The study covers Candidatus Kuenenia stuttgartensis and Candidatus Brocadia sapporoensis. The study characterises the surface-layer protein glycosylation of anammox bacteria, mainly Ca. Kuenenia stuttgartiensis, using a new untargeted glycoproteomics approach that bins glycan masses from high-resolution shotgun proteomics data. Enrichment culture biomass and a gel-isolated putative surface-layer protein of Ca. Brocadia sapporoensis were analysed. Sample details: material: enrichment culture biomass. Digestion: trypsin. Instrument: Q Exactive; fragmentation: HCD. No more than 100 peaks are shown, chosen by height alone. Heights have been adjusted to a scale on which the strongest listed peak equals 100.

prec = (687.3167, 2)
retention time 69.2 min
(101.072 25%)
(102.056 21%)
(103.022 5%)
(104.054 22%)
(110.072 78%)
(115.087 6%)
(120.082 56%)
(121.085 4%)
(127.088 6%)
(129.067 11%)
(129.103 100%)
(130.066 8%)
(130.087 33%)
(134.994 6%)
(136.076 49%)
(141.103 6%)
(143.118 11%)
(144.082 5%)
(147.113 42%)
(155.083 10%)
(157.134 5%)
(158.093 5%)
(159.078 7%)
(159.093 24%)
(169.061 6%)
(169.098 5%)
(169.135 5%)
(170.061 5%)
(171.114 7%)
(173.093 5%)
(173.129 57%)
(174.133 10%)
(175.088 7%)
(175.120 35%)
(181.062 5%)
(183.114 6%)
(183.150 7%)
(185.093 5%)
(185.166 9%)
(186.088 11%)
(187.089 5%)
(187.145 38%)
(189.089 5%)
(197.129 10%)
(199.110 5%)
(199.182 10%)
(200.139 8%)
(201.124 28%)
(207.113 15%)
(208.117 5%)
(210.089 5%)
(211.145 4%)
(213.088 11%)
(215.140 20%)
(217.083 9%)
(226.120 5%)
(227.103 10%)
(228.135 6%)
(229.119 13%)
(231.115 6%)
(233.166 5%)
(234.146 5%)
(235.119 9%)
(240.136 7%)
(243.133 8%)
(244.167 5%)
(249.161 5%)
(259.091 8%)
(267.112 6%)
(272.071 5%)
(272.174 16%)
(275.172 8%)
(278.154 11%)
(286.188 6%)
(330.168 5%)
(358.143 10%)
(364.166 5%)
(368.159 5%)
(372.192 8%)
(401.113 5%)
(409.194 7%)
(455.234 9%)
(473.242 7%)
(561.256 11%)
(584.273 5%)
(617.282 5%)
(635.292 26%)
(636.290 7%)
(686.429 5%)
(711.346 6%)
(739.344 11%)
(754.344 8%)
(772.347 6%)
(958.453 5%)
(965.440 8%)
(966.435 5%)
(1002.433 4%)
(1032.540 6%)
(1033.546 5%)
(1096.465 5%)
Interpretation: [Gln->pyro-Glu]-QFLTEHPEMMK, probability 0.99
Modified residues: cyclisation to pyroglutamate on the N-terminus; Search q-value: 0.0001; Protein: Protein RecA (recA, Q1PYI7); Location: 315-325; Species: Kuenenia stuttgartiensis; Residues whose order the peaks leave open: Q1-L3, P7-E8
Fragment matches:
101.072,immonium Q
102.056,immonium E
104.054,immonium M
110.072,immonium H
120.082,immonium F
121.085,immonium F isotope
129.103,y1-H2O+
130.087,y1-NH3+
147.113,y1+
231.115,a2+
278.154,y2+
358.143,internal PEM
364.166,internal EHP
368.159,internal TEH
372.192,b3+
409.194,y3+
455.234,b4-H2O+
473.242,b4+
584.273,b5-H2O+
617.282,y5-H2O+
635.292,y5+
636.290,y5+ isotope
711.346,a6+
739.344,b6+
754.344,y6-H2O+
772.347,y6+
965.440,b8+
1002.433,y8+